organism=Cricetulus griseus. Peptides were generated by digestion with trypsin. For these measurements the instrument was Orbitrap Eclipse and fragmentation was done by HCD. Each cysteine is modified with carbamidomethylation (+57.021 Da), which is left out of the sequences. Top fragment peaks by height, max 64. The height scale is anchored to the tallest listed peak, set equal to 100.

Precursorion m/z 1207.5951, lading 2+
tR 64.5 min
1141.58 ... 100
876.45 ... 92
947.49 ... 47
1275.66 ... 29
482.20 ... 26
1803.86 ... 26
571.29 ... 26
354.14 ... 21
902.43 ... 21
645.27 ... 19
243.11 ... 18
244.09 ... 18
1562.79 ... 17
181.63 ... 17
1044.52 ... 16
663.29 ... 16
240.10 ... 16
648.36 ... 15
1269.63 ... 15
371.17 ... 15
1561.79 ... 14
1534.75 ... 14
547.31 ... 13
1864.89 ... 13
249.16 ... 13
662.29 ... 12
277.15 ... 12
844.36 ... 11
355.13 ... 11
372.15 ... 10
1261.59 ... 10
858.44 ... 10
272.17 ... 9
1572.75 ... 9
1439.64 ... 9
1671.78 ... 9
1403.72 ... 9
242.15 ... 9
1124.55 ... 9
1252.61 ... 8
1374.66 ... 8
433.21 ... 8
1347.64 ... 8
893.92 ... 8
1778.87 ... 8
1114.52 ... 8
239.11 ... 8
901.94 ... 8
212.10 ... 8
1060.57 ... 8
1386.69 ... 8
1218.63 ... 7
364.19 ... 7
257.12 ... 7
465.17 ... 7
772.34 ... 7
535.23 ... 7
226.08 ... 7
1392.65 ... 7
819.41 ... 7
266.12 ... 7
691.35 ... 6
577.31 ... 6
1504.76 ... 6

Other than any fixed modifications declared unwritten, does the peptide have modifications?
No modification to report.

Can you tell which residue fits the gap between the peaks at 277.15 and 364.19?
Between the peaks lies a gap of 87.04, matching serine (S), for which the residue mass is 87.03.

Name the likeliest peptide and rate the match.
YLSSVSSEGTQGGTIAPMTGTIEK
ID confidence: 99%

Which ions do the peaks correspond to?
internal QGG = 243.11 | a2 = 249.16 | b2 = 277.15 | b3 = 364.19 | b4-H2O = 433.21 | y5 = 547.31 | y6 = 648.36 | y8-H2O = 858.44 | y8 = 876.45 | y9 = 947.49 | y10 = 1060.57 | y12 = 1218.63 | y13 = 1275.66 | y14-NH3 = 1386.69 | y14 = 1403.72 | y15 = 1504.76 | y16 = 1561.79 | y16 isotope = 1562.79 | y19 = 1864.89

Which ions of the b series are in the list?
b2 and b3.

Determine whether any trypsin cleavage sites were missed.
No, none.

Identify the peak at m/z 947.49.
The ion y9 gives the peak at m/z 947.49; it corresponds to the last 9 residues (APMTGTIEK), charge 1+.